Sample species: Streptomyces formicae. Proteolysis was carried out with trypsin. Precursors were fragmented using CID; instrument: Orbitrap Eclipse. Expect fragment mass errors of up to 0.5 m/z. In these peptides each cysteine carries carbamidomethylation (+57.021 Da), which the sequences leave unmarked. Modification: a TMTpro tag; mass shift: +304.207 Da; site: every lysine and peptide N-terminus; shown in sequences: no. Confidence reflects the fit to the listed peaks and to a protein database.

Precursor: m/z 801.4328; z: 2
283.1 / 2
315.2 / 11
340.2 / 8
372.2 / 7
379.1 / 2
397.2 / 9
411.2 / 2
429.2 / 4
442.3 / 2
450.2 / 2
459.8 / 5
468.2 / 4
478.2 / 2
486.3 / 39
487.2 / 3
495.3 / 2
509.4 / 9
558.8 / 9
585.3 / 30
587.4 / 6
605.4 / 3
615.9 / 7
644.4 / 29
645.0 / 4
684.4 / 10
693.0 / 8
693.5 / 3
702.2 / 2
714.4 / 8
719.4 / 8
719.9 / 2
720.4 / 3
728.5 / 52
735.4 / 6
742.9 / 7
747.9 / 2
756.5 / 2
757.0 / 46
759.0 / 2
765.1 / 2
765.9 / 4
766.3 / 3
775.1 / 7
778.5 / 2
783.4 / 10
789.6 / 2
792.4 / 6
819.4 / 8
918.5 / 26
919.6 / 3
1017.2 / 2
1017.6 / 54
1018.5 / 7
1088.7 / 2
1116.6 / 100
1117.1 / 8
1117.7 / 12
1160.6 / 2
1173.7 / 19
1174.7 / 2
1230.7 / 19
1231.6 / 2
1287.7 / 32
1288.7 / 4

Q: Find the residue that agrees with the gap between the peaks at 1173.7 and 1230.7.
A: The gap is 57.0, which matches glycine (G), residue mass 57.0.

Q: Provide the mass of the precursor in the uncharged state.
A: 1600.851 Da = 2 × (m/z − 1.00728).

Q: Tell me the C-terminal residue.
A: A, that is, alanine.

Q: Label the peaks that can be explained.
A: 315.2: y4 | 372.2: y5 | 429.2: y6 | 486.3: y7 | 585.3: y8 | 684.4: y9 | 783.4: y10 | 1160.6: y13 | 442.3: b1 | 605.4: b2 | 720.4: b3 | 819.4: b4 | 918.5: b5 | 1017.6: b6 | 1116.6: b7 | 558.8: b7++ | 1173.7: b8 | 1230.7: b9 | 1287.7: b10 | 644.4: b10++ | 693.0: b11++ | 728.5: b12++ | 757.0: b13++ | 411.2: y6-H2O | 468.2: y7-H2O | 587.4: b2-H2O | 1088.7: a7 | 792.4: precursor-H2O++ | 487.2: y7 iso1 | 919.6: b5 iso1 | 1018.5: b6 iso1 | 1174.7: b8 iso1 | 1231.6: b9 iso1 | 1288.7: b10 iso1

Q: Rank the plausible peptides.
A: {"HYDVVVVGGGPAGA": "confident, 99%"}